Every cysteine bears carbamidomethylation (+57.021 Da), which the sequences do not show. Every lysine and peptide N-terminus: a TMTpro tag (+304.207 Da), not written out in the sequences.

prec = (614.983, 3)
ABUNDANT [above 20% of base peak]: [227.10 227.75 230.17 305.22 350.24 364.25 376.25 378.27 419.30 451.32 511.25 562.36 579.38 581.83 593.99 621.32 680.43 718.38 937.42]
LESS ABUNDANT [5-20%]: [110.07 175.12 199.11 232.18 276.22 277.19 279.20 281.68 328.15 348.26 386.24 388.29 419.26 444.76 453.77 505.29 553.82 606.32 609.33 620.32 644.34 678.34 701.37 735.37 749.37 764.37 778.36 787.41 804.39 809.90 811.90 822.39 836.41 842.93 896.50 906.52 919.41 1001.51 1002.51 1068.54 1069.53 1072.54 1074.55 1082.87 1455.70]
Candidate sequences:
- NSDGGSDPETQK	0.99
Calculated mass: 1841.9252 Da; Cleavages seen: 9 of 11; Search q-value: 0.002; From protein: WW domain-binding protein 4 (WBP4, O75554); Organism: Homo sapiens; Residues whose order the peaks leave open: S2-D3, P8-E9
Identified fragments:
| m/z | ion |
|---|---|
| 451.32 | y1 |
| 579.38 | y2 |
| 680.43 | y3 |
| 906.52 | y5 |
| 453.77 | y5++ |
| 419.26 | b1 |
| 621.32 | b3 |
| 678.34 | b4 |
| 735.37 | b5 |
| 822.39 | b6 |
| 937.42 | b7 |
| 562.36 | y2-NH3 |
| 281.68 | y2-NH3++ |
| 444.76 | y5-H2O++ |
| 804.39 | b6-H2O |
| 919.41 | b7-H2O |
| 328.15 | internal PET |
| 305.22 | intact tag |

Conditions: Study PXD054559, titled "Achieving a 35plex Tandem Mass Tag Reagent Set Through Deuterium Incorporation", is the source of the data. This sample is of Homo sapiens origin. Experimental condition: material: cells. Protease: trypsin. MS2 fragmentation method: HCD.